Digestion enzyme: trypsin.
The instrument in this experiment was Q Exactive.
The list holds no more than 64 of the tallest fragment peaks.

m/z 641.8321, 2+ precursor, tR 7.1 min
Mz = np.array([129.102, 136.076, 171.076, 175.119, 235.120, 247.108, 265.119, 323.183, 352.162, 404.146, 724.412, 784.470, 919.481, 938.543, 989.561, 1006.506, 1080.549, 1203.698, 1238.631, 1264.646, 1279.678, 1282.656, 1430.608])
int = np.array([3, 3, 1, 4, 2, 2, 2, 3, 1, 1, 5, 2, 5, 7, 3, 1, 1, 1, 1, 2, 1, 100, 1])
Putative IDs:
1. ASTSPDRVFFR: 60%
2. something unlisted: 40%
Labelled peaks:
y1	175.12
y5	724.41
y7-NH3	919.48
y8-NH3	1006.51
prec	1282.66